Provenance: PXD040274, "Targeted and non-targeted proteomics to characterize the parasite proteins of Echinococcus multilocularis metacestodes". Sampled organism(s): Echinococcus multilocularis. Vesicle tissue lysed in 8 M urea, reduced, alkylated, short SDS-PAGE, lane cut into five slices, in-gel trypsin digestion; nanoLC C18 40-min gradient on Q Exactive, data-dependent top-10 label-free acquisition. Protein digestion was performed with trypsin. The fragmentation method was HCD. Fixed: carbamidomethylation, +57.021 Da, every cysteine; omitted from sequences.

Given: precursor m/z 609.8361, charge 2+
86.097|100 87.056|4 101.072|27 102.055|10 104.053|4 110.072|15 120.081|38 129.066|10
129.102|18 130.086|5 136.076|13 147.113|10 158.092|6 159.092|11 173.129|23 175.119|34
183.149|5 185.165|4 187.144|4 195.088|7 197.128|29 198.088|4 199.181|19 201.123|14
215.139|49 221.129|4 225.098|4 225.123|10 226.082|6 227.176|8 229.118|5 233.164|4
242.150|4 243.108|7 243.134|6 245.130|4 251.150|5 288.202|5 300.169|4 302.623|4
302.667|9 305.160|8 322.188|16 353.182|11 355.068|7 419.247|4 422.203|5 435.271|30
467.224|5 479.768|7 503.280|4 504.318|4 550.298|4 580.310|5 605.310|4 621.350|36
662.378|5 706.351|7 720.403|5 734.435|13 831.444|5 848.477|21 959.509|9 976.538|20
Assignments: 86.097 [immonium L/I]; 215.139 [a2]; 120.081 [immonium F]; 621.350 [y4]; 175.119 [y1]; 435.271 [y3]; 101.072 [immonium Q]; 848.477 [y6]; 976.538 [y7]; 322.188 [y2]; 734.435 [y5]; 353.182 [b3-H2O]; 159.092 [immonium W]; 225.123 [b2-H2O]; 102.055 [a1]; 302.667 [y4-NH3^2]; 959.509 [y7-NH3]; 305.160 [y2-NH3]; 243.108 [internal-QN]; 243.134 [b2]; 158.092 [y1-NH3]; 831.444 [y6-NH3]; 467.224 [b4-H2O]; 580.310 [b5-H2O]; 242.150 [internal-IQ]; 300.169 [internal-LW]; 87.056 [immonium N]
Proposed peptides:
- EIQNLWLFR | firm
PTMs: none
Formula: C58H87N15O14
Calculated monoisotopic mass: 1217.6557 Da
Intensity explained: 63%
Cleavages seen: 7 of 8